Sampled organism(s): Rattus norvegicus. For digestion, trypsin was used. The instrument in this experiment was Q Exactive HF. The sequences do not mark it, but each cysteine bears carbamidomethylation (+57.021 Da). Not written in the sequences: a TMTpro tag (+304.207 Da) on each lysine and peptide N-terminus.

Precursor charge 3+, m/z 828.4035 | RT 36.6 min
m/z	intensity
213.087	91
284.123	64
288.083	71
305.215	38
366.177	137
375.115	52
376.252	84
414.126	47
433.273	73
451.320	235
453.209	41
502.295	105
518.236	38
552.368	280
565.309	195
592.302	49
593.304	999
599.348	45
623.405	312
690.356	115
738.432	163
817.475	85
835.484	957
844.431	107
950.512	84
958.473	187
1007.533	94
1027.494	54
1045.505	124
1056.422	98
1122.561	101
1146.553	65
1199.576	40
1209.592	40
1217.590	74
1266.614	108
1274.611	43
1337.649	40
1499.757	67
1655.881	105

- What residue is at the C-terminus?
  The residue is lysine (K).

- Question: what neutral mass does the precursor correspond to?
  With 1.00728 as the proton mass, (m/z − 1.00728) × 3 = 2482.189 Da.

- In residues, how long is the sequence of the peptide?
  Its length is 20 residues.

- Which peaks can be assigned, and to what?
  451.32 -> y1 +K, 552.37 -> y2 +T, 623.41 -> y3 +A, 738.43 -> y4 +D, 835.48 -> y5 +P, 950.51 -> y6 +D, 1007.53 -> y7 +G, 1122.56 -> y8 +N(+0.98), 1209.59 -> y9 +S, 1266.61 -> y10 +G, 1337.65 -> y11 +A, 376.25 -> b1 +A, 433.27 -> b2 +G, 593.30 -> b3 +C, 690.36 -> b4 +P, 844.43 -> b6 +PG, 958.47 -> b7 +N, 1045.51 -> b8 +S, 1146.55 -> b9 +T, 1217.59 -> b10 +A, 1274.61 -> b11 +G, 817.48 -> y5-H2O, 1027.49 -> b8-H2O, 1199.58 -> b10-H2O, 565.31 -> a3, 213.09 -> internal DP, 284.12 -> internal PDA, 288.08 -> internal N(+0.98)GD, 366.18 -> internal PPGN, 375.12 -> internal SN(+0.98)GD, 453.21 -> internal PPGNS, 305.22 -> tag ion

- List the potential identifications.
  AGCPPGNSTAGSN(+0.98)GDPDATK 99%

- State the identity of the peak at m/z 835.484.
  m/z 835.484 is due to y5, that is, the last 5 residues (PDATK), charge 1+.

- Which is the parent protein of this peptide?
  Tryptophan--tRNA ligase, cytoplasmic (Wars1, Q6P7B0), residues 64 to 83; it is shared, with other genes numbering 1.

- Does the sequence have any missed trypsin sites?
  No missed sites.